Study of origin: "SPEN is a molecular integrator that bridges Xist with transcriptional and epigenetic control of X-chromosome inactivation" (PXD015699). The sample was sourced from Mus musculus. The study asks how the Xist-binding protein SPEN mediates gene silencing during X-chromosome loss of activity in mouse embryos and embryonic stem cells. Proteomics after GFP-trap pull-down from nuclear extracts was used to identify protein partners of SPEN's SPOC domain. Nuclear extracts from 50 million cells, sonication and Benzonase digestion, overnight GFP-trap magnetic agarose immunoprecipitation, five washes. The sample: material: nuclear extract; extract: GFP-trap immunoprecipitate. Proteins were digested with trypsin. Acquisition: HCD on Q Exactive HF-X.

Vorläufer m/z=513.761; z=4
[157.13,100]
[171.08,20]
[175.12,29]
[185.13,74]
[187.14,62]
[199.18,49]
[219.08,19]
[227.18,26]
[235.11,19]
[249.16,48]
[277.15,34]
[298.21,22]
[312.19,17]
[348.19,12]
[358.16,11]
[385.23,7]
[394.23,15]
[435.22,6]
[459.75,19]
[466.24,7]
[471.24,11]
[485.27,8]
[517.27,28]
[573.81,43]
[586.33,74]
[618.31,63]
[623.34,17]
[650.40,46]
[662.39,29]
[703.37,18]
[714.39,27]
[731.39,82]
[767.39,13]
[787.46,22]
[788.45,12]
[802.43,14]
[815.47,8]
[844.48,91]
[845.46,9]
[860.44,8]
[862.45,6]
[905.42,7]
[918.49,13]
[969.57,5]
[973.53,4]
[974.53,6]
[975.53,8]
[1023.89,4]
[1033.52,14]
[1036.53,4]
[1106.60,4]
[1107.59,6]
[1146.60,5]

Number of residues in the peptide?
Its length is 17 residues.

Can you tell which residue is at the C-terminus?
K, lysine.

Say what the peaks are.
650.40 -> y5; 787.46 -> y6; 394.23 -> y6 2+; 918.49 -> y7; 459.75 -> y7 2+; 1033.52 -> y8; 517.27 -> y8 2+; 1146.60 -> y9; 573.81 -> y9 2+; 623.34 -> y10 2+; 277.15 -> b2; 348.19 -> b3; 435.22 -> b4; 385.23 -> y6-H2O 2+; 249.16 -> a2

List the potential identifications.
LYASDQEVLDMHSFLRK
Reliability: 99%

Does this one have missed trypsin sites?
It contains 1, located after R16.

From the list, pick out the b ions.
b2, b3 and b4.